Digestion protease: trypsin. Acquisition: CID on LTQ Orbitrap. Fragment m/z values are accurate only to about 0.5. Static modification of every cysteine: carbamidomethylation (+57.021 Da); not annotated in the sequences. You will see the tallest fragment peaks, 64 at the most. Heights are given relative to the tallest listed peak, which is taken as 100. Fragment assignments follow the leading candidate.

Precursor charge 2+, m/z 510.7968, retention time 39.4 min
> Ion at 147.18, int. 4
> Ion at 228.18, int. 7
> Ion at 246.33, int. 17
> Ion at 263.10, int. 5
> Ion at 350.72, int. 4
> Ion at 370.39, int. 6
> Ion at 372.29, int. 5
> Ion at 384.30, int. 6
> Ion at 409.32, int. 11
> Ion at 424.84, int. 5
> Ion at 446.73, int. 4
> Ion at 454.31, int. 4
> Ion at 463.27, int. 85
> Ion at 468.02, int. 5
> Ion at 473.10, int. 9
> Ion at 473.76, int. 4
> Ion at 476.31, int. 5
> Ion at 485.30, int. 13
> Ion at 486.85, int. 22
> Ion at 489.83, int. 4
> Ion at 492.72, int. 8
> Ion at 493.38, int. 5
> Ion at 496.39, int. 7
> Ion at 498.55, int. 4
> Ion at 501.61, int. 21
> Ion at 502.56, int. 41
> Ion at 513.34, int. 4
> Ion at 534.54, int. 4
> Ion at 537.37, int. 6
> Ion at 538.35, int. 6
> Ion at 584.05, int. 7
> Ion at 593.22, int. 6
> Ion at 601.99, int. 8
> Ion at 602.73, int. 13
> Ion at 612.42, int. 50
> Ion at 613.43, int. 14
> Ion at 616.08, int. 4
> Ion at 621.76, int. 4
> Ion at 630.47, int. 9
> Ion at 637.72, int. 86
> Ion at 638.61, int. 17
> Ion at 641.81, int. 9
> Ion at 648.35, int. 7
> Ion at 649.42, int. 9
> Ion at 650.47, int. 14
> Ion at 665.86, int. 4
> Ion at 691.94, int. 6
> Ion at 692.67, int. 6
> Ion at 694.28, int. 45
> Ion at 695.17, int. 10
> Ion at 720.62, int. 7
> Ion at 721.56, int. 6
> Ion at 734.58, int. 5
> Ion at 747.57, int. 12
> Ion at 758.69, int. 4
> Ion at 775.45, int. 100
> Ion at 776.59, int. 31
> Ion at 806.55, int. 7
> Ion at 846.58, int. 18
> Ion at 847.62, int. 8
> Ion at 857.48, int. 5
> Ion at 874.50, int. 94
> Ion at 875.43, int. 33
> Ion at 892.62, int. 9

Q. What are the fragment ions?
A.
* 147.18 = y1+
* 246.33 = y2+
* 409.32 = y3+
* 384.30 = b3+
* 513.34 = b4+
* 612.42 = b5+
* 775.45 = b6+
* 874.50 = b7+
* 228.18 = y2-H2O+
* 496.39 = b4-NH3+
* 857.48 = b7-NH3+
* 846.58 = y7-H2O+ or a7+
* 501.61 = prec-H2O++
* 613.43 = b5+ isotope
* 776.59 = b6+ isotope
* 875.43 = b7+ isotope

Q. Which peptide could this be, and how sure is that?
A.
- RLNEVYVK, probability 98%

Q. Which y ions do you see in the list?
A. y1, y2 and y3.

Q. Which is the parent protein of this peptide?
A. ATP-dependent Clp protease proteolytic subunit (clpP, A0A4R0BV99, Rhizobium leguminosarum), residues 157 to 164.

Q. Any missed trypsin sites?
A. 1, on the C-terminal side of R1.

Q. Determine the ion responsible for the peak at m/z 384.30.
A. Identity of m/z 384.30: b3+ - the first 3 residues (RLN), charge 1+.